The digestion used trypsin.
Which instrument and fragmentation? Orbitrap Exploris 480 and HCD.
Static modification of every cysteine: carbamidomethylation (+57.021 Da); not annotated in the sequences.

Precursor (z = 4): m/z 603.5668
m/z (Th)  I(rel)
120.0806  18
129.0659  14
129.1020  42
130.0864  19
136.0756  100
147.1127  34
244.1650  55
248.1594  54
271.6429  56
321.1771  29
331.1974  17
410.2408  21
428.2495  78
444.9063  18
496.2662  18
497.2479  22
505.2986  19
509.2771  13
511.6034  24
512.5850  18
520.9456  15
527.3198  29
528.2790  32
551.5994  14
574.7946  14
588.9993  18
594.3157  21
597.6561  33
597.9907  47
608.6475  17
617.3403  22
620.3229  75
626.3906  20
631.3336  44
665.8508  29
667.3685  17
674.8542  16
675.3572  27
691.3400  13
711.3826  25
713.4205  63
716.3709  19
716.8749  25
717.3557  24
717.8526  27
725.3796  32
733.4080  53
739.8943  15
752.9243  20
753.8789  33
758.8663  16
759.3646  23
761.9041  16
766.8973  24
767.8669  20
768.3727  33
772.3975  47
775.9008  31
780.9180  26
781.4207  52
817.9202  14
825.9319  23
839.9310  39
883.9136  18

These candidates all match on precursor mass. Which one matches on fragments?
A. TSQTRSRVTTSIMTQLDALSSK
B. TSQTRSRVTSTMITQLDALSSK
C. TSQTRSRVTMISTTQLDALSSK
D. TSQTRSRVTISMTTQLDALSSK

Result: C, TSQTRSRVTMISTTQLDALSSK. Count of matched b and y ions: 10 for A, 10 for B, 13 for C and 11 for D.

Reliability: 0.99
Explained peaks: 129.1020 = y1-18 | 130.0864 = y1-17 | 147.1127 = y1 | 321.1771 = y3 | 505.2986 = y5 | 509.2771 = b9^2 | 574.7946 = b10^2 | 597.9907 = b16^3 | 620.3229 = y6 | 631.3336 = b11^2 | 665.8508 = b12-18^2 | 674.8542 = b12^2 | 725.3796 = b13^2 | 733.4080 = y7 | 766.8973 = b14-18^2 | 775.9008 = b14^2 | 839.9310 = b15^2